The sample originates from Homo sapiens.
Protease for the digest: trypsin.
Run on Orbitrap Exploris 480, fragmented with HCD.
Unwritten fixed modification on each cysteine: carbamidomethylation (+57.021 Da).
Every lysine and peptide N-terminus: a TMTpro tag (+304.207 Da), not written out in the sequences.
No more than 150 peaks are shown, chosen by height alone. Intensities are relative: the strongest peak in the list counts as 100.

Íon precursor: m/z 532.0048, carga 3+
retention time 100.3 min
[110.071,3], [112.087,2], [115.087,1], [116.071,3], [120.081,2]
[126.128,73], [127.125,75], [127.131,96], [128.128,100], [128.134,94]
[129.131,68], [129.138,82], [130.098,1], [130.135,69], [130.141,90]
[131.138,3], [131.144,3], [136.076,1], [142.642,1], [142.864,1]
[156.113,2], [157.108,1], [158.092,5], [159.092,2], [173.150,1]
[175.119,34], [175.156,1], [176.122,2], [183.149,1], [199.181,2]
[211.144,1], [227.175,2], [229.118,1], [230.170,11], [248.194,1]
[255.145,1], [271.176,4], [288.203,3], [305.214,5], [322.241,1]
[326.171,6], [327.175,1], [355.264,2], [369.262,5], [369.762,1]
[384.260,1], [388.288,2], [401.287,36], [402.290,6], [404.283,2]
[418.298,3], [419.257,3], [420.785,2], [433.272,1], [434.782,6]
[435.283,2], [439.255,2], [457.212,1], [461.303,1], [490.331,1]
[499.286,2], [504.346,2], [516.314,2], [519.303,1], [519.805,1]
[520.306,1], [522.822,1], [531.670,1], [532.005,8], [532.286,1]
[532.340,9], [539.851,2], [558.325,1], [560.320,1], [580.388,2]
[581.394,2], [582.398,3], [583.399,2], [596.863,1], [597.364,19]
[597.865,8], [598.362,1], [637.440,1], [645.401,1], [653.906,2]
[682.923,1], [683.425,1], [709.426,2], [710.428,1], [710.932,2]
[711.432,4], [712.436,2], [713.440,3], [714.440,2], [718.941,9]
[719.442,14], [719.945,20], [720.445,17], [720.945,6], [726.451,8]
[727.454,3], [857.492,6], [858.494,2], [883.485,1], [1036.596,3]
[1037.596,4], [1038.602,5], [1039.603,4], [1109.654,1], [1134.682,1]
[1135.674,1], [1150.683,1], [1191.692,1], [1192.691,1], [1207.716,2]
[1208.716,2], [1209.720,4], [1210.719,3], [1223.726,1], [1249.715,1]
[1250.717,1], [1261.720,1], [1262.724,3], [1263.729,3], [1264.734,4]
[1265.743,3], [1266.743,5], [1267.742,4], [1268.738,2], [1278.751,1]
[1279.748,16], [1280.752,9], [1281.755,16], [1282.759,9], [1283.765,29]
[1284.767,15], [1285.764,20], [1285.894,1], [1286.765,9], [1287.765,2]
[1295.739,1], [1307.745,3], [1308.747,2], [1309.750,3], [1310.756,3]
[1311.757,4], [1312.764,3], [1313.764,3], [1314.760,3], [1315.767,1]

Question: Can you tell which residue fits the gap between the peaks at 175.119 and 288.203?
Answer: Observed 113.084, residue mass 113.084, matched to leucine or isoleucine (L/I).

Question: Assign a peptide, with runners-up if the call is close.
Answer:
1. KMPLDILR (firm)

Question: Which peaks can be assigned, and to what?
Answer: {"112.087": "imm R-NH3", "126.128": "reporter ion", "127.125": "reporter ion", "127.131": "reporter ion", "128.128": "reporter ion", "128.134": "reporter ion", "129.131": "reporter ion", "129.138": "reporter ion", "130.135": "reporter ion", "130.141": "reporter ion", "131.138": "reporter ion", "131.144": "reporter ion", "157.108": "y(1)-H2O", "158.092": "y(1)-NH3", "175.119": "y(1)", "176.122": "y(1) 13C", "271.176": "y(2)-NH3", "288.203": "y(2)", "305.214": "tag ion", "326.171": "internal PLD", "327.175": "internal PLD 13C", "369.262": "b(1)++", "369.762": "b(1)++ 13C", "384.260": "y(3)-NH3", "401.287": "y(3)", "402.290": "y(3) 13C", "434.782": "b(2)++", "435.283": "b(2)++ 13C", "439.255": "internal PLDI", "457.212": "internal MPLD", "499.286": "y(4)-NH3", "516.314": "y(4)", "532.005": "parent+++", "532.340": "parent+++ 13C", "539.851": "b(4)++", "597.364": "b(5)++", "597.865": "b(5)++ 13C", "598.362": "b(5)++ 13C2", "653.906": "b(6)++", "709.426": "y(6)-NH3", "710.428": "y(6)-NH3 13C", "726.451": "y(6)", "727.454": "y(6) 13C", "857.492": "y(7)", "858.494": "y(7) 13C"}

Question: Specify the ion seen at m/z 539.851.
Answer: It is b(4)++ at m/z 539.851: the first 4 residues (KMPL), charge 2+.

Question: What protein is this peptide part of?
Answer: Ras-related protein Rab-12 (RAB12, Q6IQ22), residues 207 to 214.

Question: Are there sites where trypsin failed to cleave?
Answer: 1: after K1.

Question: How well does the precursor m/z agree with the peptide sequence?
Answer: The computed m/z is 532.0050; the error is therefore -0.5 ppm.